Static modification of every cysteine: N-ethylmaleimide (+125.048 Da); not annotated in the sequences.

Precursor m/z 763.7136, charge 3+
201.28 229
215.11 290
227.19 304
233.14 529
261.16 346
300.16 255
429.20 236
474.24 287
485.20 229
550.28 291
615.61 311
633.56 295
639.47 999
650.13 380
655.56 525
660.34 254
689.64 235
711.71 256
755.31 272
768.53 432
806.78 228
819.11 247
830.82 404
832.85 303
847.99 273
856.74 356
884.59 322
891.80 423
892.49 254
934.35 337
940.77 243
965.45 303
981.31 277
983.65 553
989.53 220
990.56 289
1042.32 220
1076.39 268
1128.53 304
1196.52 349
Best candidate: FLVM[Oxidation]ASEDALCTVLHLTER (very likely, 90%)
Chemical formula: C100H161N25O32S2 | Error: +0.4 ppm | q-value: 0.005 | Precursor neutral mass: 2288.119 Da | Residues whose order the peaks leave open: F1-L2, S6-L10, L14-R19
Fragment assignments:
  233.14 a2
  261.16 b2
  485.20 y8^2+
  550.28 a5
  655.56 y10^2+ or y5
  711.71 b12^2+
  768.53 y6
  856.74 y14^2+
  891.80 y15^2+
  965.45 y16^2+
  1196.52 y9

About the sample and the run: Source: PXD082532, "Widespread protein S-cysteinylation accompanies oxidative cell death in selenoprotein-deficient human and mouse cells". The study covers Homo sapiens and Mus musculus. Sample details: extract: in-gel tryptic digest. The digesting enzyme was trypsin. Mass spectrometer Orbitrap Fusion Lumos, fragmentation HCD. Fragments were measured at unit resolution, so match them within 0.5 m/z.